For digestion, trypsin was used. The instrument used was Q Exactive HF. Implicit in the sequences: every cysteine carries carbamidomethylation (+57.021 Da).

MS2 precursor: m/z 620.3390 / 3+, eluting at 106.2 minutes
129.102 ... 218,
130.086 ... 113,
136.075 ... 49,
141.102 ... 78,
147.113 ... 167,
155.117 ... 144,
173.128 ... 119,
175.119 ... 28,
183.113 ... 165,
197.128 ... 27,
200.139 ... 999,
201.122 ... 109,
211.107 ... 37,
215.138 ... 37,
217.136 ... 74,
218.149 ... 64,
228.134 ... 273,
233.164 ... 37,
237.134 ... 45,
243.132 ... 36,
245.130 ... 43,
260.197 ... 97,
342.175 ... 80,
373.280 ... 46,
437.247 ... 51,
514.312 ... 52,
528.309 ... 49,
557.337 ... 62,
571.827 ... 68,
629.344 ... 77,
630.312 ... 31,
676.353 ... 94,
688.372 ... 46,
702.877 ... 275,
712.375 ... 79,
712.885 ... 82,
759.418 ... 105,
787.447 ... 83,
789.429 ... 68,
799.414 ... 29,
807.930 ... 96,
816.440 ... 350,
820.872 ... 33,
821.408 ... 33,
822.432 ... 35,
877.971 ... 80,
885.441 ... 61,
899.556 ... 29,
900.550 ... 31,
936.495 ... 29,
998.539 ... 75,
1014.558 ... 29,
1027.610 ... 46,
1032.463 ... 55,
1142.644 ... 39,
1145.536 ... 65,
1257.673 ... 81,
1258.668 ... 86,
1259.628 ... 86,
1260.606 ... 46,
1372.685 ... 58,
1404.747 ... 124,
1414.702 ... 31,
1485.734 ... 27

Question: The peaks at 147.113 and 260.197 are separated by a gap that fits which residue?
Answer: The gap comes to 113.084. The residue that fits is leucine or isoleucine (L/I), residue mass 113.084.

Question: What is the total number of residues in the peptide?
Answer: Residues: 15.

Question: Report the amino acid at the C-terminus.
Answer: Lysine, symbol K.

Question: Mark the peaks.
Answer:
147.113,y1
260.197,y2
373.280,y3
899.556,y7
1027.610,y8
514.312,y8²⁺
1142.644,y9
571.827,y9²⁺
1257.673,y10
629.344,y10²⁺
1404.747,y11
702.877,y11²⁺
759.418,y12²⁺
816.440,y13²⁺
228.134,b2
342.175,b3
129.102,y1-H2O
130.086,y1-NH3
807.930,y13-NH3²⁺
211.107,b2-NH3
437.247,b4-H2O
200.139,a2
1258.668,y10+i

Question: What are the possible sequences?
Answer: NINIFDDQERLQLLK (0.99)